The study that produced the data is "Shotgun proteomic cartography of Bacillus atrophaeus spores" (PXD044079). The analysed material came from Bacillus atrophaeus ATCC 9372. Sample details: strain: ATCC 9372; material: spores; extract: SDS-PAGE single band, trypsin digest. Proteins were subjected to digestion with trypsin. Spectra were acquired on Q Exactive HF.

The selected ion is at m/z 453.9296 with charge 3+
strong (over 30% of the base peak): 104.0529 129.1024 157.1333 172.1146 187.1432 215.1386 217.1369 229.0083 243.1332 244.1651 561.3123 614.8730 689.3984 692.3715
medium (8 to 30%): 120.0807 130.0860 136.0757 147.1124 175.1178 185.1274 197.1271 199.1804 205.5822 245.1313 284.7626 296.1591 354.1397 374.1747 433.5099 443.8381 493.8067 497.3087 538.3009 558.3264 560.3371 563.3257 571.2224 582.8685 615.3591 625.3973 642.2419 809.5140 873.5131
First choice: MLELAIKGM[Oxidation]LPK
Est. probability: 0.99
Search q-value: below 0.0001 | From protein: Large ribosomal subunit protein uL13 (rplM, A0ABM5M3W6) | Position in protein: 101-112 | Measured neutral mass: 1358.767 Da
Peak assignments: Imm-M (104.0529) | y1-H2O (129.1024) | y1-NH3 (130.0860) | y1 (147.1124) | a2 (217.1369) | y2 (244.1651) | b2 (245.1313) | b3 (374.1747) | y9^2+ (493.8067) | y5-CH4SO (497.3087) | y10^2+ (558.3264) | y5 (561.3123) | y11-CH4SO^2+ (582.8685) | y11^2+ (614.8730) | y6-CH4SO (625.3973) | y6 (689.3984) | y8 (873.5131)